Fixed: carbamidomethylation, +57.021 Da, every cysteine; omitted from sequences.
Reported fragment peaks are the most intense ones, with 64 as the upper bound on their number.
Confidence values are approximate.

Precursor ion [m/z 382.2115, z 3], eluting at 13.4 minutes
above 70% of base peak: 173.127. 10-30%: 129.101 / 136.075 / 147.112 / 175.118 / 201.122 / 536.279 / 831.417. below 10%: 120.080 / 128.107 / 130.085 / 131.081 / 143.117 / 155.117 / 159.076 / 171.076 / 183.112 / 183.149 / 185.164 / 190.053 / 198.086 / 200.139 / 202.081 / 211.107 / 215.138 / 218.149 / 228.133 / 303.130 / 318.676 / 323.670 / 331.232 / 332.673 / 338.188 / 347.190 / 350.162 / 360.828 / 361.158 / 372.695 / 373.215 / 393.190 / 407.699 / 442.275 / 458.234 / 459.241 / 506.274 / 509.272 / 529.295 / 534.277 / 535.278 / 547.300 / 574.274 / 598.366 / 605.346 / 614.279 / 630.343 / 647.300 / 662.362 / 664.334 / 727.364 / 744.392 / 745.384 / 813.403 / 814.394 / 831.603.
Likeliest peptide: LSSLNPSN[+0.9840]LAK
Reliability: 0.95
Modified residues: deamidation on N8 | Calculated monoisotopic mass: 1143.6136 Da | Error: -0.8 ppm | Bonds covered: 6 of 10 | Source protein: Disease resistance R13L4/SHOC-2-like LRR domain-containing protein (CELE_ZK546.2, Q23526) | Location: 411-421 | Organism: Caenorhabditis elegans | Precursor neutral mass: 1143.613 Da
Interpreted peaks:
m/z 173.127: a2
m/z 129.101: y1-H2O
m/z 201.122: b2
m/z 147.112: y1
m/z 218.149: y2
m/z 744.392: y7
m/z 200.139: y2-H2O
m/z 183.112: b2-H2O
m/z 130.085: y1-NH3
m/z 630.343: y6
m/z 814.394: b8
m/z 331.232: y3
m/z 372.695: y7 2+
m/z 727.364: y7-NH3

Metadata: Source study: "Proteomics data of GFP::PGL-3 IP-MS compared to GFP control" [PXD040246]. Sample: Caenorhabditis elegans. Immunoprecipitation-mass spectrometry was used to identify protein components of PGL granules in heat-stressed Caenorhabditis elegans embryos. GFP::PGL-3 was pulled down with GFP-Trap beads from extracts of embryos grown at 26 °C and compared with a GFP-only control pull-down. Recorded for this sample: material: embryos; treatment: heat stress (26 °C); extract: GFP-Trap immunoprecipitation. Digest: trypsin. Data were collected with HCD fragmentation on Orbitrap Exploris 480.